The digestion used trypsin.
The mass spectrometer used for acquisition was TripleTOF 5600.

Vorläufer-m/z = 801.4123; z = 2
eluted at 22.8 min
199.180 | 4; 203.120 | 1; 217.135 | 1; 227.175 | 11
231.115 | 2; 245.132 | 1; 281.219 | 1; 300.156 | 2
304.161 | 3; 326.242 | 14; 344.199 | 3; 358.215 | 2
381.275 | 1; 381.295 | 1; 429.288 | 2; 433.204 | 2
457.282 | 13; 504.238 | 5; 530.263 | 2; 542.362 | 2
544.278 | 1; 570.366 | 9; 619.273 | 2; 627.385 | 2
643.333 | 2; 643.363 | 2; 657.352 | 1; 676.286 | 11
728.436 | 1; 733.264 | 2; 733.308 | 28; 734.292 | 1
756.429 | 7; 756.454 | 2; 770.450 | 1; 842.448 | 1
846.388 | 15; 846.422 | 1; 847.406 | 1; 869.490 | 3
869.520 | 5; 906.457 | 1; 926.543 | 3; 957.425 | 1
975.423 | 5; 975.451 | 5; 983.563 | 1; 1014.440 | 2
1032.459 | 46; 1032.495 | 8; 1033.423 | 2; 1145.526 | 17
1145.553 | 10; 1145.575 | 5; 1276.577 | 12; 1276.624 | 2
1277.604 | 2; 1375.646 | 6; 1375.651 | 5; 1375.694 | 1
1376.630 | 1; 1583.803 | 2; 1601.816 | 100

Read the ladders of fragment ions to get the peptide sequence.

The precursor ion (m/z 801.4123, charge 2+) has a neutral mass of 1600.810 Da.

y ions: C-terminus first, starting mass water plus a proton (19.018):
y2 304.161: +285.143 = a gap that may be E + R, or V + W (this step gives no order)
y3 433.204: +129.043 = E
y4 504.238: +71.034 = A
y5 619.273: +115.035 = D
y6 676.286: +57.013 = G
y7 733.308: +57.022 = G
y8 846.388: +113.080 = L/I
y9 975.451: +129.063 = E
y10 1032.459: +57.008 = G
y11 1145.553: +113.094 = L/I
y12 1276.577: +131.024 = M
y13 1375.651: +99.074 = V
Spacing between the final y ion and MH+: 226.17 = tentatively L/I + L/I

Starting from a proton (1.007), the b series reads from the N-terminus:
b2 227.175: +226.168 = tentatively L/I + L/I
b3 326.242: +99.067 = V
b4 457.282: +131.040 = M
b5 570.366: +113.084 = L/I
b6 627.385: +57.019 = G
b7 756.429: +129.044 = E
b8 869.520: +113.091 = L/I
b9 926.543: +57.023 = G
b10 983.563: +57.020 = G

What the steps support is [gap 226.168]VMLGELGGDAE[gap 285.143]; they leave the rest open. L = Leu or Ile.

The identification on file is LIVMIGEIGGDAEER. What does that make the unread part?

226.168: LI, 226.168 by calculation
285.143: ER, 285.144 by calculation
The peptide's calculated mass is 1600.813 Da.

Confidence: firm
Ion assignments: 199.180 a2, 203.120 internal-VM-CO, 217.135 internal-MI-CO, 227.175 b2, 231.115 internal-VM, 245.132 internal-MI, 300.156 internal-IGE, 304.161 y2, 326.242 b3, 344.199 internal-IVM, 429.288 a4, 433.204 y3, 457.282 b4, 504.238 y4, 570.366 b5, 619.273 y5, 627.385 b6, 676.286 y6, 728.436 a7, 733.308 y7, 756.429 b7, 846.388 y8, 869.520 b8, 926.543 b9, 957.425 y9-H2O, 975.451 y9, 983.563 b10, 1014.440 y10-H2O, 1032.459 y10, 1145.553 y11, 1276.577 y12, 1375.651 y13, 1601.816 p